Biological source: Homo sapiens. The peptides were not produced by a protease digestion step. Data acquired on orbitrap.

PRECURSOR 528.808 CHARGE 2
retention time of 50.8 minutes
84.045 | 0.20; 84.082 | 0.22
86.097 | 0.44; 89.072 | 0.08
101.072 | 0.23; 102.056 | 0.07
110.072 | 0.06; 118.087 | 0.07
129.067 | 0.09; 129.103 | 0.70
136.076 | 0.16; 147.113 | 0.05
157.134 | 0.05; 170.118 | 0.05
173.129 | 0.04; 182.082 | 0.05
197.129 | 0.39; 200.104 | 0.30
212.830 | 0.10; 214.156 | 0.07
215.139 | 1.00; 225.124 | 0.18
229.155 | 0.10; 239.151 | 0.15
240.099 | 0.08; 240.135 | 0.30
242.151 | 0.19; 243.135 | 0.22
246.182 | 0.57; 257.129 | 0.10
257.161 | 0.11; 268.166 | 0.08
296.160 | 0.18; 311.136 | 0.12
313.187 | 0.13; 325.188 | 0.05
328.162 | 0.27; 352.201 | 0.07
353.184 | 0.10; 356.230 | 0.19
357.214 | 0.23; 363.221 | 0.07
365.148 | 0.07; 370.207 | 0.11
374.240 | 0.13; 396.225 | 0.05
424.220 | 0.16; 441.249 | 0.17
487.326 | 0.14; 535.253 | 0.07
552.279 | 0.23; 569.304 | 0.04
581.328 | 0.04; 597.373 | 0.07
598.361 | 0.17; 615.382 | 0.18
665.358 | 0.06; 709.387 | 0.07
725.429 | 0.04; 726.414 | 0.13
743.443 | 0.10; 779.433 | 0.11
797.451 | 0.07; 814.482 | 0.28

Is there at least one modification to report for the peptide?
No reportable modification.

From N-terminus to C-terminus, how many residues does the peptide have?
Residues: 9.

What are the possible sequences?
1. ELAQQIQKV | confident, 99%

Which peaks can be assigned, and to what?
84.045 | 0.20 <E-H2O immonium>; 84.082 | 0.22 <K-NH3 immonium>
86.097 | 0.44 <L/I immonium>; 89.072 | 0.08 <n/a>
101.072 | 0.23 <Q immonium>; 102.056 | 0.07 <a(1)>
110.072 | 0.06 <n/a>; 118.087 | 0.07 <y(1)>
129.067 | 0.09 <n/a>; 129.103 | 0.70 <n/a>
136.076 | 0.16 <n/a>; 147.113 | 0.05 <n/a>
157.134 | 0.05 <n/a>; 170.118 | 0.05 <n/a>
173.129 | 0.04 <n/a>; 182.082 | 0.05 <n/a>
197.129 | 0.39 <n/a>; 200.104 | 0.30 <internal AQ>
212.830 | 0.10 <n/a>; 214.156 | 0.07 <internal QI-CO>
215.139 | 1.00 <a(2)>; 225.124 | 0.18 <b(2)-H2O>
229.155 | 0.10 <y(2)-NH3>; 239.151 | 0.15 <n/a>
240.099 | 0.08 <n/a>; 240.135 | 0.30 <n/a>
242.151 | 0.19 <internal QI>; 243.135 | 0.22 <b(2)>
246.182 | 0.57 <y(2)>; 257.129 | 0.10 <n/a>
257.161 | 0.11 <internal QK>; 268.166 | 0.08 <n/a>
296.160 | 0.18 <b(3)-H2O>; 311.136 | 0.12 <n/a>
313.187 | 0.13 <internal LAQ>; 325.188 | 0.05 <n/a>
328.162 | 0.27 <internal AQQ>; 352.201 | 0.07 <n/a>
353.184 | 0.10 <n/a>; 356.230 | 0.19 <y(3)-H2O>
357.214 | 0.23 <y(3)-NH3>; 363.221 | 0.07 <n/a>
365.148 | 0.07 <n/a>; 370.207 | 0.11 <n/a>
374.240 | 0.13 <y(3)>; 396.225 | 0.05 <n/a>
424.220 | 0.16 <b(4)-H2O>; 441.249 | 0.17 <internal LAQQ>
487.326 | 0.14 <y(4)>; 535.253 | 0.07 <n/a>
552.279 | 0.23 <b(5)-H2O>; 569.304 | 0.04 <n/a>
581.328 | 0.04 <n/a>; 597.373 | 0.07 <n/a>
598.361 | 0.17 <y(5)-NH3>; 615.382 | 0.18 <y(5)>
665.358 | 0.06 <b(6)-H2O>; 709.387 | 0.07 <n/a>
725.429 | 0.04 <n/a>; 726.414 | 0.13 <y(6)-NH3>
743.443 | 0.10 <y(6)>; 779.433 | 0.11 <n/a>
797.451 | 0.07 <y(7)-NH3>; 814.482 | 0.28 <y(7)>